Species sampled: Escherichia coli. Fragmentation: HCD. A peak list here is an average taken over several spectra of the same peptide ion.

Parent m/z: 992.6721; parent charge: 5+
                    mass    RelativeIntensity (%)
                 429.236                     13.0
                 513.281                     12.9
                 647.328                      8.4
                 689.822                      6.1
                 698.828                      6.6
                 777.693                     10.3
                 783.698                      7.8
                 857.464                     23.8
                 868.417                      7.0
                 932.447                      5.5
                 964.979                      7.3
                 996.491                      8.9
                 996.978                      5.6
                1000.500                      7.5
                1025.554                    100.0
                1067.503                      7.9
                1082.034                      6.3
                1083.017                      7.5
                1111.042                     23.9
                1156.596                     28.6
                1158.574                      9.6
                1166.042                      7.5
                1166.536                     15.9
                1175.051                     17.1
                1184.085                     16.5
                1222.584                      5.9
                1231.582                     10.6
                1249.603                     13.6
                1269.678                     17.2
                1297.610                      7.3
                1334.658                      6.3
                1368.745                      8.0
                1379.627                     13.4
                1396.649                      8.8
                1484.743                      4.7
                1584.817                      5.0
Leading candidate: QSPDINQGVDRADPLEQGAGDQGLMFGYATNETDVLMPAPITYAHR
Reliability: fairly confident
Next best: none found
Elemental formula: C213H328N60O73S2 | Theoretical neutral mass: 4958.3240 Da | Explained intensity: 80% | Protein: S-adenosylmethionine synthase (metK, P0A817) | Species: Escherichia coli | Residues whose order the peaks leave open: Q1-D13, P14-E16, G18-Q22, F26-G27, T30-E32, T33-D34, P38-A39, P40-I41, T42-R46
Peaks accounted for: 647.328 -> y(5)+, 857.464 -> y(7)+, 429.236 -> y(7)++, 1025.554 -> y(9)+, 513.281 -> y(9)++, 1156.596 -> y(10)+, 1269.678 -> y(11)+, 1368.745 -> y(12)+, 1584.817 -> y(14)+, 964.979 -> y(17)++, 1000.500 -> y(18)++, 1082.034 -> y(19)++, 1184.085 -> y(21)++, 1249.603 -> y(22)++, 1334.658 -> y(24)++, 1396.649 -> b(13)+, 698.828 -> b(13)++, 868.417 -> b(16)++, 932.447 -> b(17)++, 1175.051 -> b(23)++, 1231.582 -> b(24)++, 1379.627 -> b(13)-NH3+, 689.822 -> b(13)-H2O++, 1166.042 -> b(23)-H2O++, 1166.536 -> b(23)-NH3++, 1222.584 -> b(24)-H2O++